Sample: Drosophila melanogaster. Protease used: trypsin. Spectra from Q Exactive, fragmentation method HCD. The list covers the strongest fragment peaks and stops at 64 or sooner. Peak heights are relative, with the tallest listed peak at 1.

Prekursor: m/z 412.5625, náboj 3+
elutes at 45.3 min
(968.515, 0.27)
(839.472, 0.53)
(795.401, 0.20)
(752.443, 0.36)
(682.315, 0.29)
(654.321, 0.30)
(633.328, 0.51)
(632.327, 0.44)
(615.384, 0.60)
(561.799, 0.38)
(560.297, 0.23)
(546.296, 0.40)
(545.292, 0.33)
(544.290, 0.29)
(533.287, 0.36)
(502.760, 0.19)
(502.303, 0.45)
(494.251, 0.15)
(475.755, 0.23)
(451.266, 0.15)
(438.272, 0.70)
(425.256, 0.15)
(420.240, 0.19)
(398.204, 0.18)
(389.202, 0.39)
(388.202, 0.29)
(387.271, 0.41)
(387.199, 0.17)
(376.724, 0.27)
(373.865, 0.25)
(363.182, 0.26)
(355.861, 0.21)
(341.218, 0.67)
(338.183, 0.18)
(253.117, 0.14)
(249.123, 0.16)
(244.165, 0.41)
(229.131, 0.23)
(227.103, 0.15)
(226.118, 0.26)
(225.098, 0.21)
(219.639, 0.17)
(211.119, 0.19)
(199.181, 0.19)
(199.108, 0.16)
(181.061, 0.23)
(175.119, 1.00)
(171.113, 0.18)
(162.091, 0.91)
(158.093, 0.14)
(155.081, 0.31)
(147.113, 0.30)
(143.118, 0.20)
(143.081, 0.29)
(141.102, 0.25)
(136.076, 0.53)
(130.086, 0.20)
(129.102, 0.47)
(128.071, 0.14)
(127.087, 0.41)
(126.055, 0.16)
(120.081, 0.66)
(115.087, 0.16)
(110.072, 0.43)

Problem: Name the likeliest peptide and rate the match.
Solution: IGPESHLDLVR (prob. 99%)

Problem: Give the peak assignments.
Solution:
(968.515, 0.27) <y8>
(839.472, 0.53) <y7>
(795.401, 0.20) <unknown>
(752.443, 0.36) <y6>
(682.315, 0.29) <unknown>
(654.321, 0.30) <unknown>
(633.328, 0.51) <unknown>
(632.327, 0.44) <unknown>
(615.384, 0.60) <y5>
(561.799, 0.38) <y10++>
(560.297, 0.23) <unknown>
(546.296, 0.40) <unknown>
(545.292, 0.33) <unknown>
(544.290, 0.29) <unknown>
(533.287, 0.36) <y9++>
(502.760, 0.19) <unknown>
(502.303, 0.45) <y4>
(494.251, 0.15) <unknown>
(475.755, 0.23) <y8-H2O++>
(451.266, 0.15) <unknown>
(438.272, 0.70) <unknown>
(425.256, 0.15) <unknown>
(420.240, 0.19) <y7++>
(398.204, 0.18) <unknown>
(389.202, 0.39) <unknown>
(388.202, 0.29) <unknown>
(387.271, 0.41) <y3>
(387.199, 0.17) <unknown>
(376.724, 0.27) <y6++>
(373.865, 0.25) <unknown>
(363.182, 0.26) <unknown>
(355.861, 0.21) <y9+++>
(341.218, 0.67) <unknown>
(338.183, 0.18) <int(SHL)>
(253.117, 0.14) <unknown>
(249.123, 0.16) <unknown>
(244.165, 0.41) <unknown>
(229.131, 0.23) <unknown>
(227.103, 0.15) <unknown>
(226.118, 0.26) <unknown>
(225.098, 0.21) <unknown>
(219.639, 0.17) <unknown>
(211.119, 0.19) <unknown>
(199.181, 0.19) <unknown>
(199.108, 0.16) <unknown>
(181.061, 0.23) <unknown>
(175.119, 1.00) <y1>
(171.113, 0.18) <b2>
(162.091, 0.91) <unknown>
(158.093, 0.14) <y1-NH3>
(155.081, 0.31) <unknown>
(147.113, 0.30) <unknown>
(143.118, 0.20) <a2>
(143.081, 0.29) <unknown>
(141.102, 0.25) <unknown>
(136.076, 0.53) <unknown>
(130.086, 0.20) <unknown>
(129.102, 0.47) <unknown>
(128.071, 0.14) <unknown>
(127.087, 0.41) <unknown>
(126.055, 0.16) <unknown>
(120.081, 0.66) <unknown>
(115.087, 0.16) <unknown>
(110.072, 0.43) <immonium H>